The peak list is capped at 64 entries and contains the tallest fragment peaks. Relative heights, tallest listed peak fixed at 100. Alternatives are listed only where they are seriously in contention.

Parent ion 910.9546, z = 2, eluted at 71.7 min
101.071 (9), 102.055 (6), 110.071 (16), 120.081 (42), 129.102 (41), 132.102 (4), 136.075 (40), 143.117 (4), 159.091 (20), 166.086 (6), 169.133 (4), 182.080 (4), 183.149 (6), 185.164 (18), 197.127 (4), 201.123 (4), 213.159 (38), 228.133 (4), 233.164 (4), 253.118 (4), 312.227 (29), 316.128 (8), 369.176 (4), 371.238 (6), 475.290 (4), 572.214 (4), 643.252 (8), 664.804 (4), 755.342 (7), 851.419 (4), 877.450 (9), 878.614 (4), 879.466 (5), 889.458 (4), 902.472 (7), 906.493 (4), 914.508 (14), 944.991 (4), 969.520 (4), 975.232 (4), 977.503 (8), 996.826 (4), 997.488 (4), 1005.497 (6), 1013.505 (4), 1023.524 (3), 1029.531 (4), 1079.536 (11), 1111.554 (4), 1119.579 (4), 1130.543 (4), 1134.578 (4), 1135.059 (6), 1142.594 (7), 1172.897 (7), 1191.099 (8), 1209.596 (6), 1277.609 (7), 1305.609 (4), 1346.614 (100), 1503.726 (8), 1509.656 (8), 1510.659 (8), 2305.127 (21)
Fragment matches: 166.09 = y1, 253.12 = y2, 1346.61 = y10, 755.34 = y11²⁺, 213.16 = b2, 312.23 = b3, 475.29 = b4, 664.80 = y10-H2O²⁺, 969.52 = b8-H2O, 185.16 = a2, 101.07 = Q immonium, 120.08 = F immonium, 136.08 = Y immonium, 159.09 = W immonium
Proposed peptide: LVVYPWTQRYFDSF
Probability correct: 0.90
Close rivals: nothing close
Modifications: none; Chemical formula: C90H121N19O22; Explained intensity: 49%; Bonds covered: 5 of 13; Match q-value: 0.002; Stretches of unproven order: L1-V2, P5-D12

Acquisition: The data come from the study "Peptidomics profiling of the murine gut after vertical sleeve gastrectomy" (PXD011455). The biological material was derived from Mus musculus. Conditions of this sample: extract: 80% acetonitrile supernatant, HLB solid phase extraction, reduced and alkylated peptides. Digestion: none; peptides measured without protease treatment. The instrument was Q Exactive.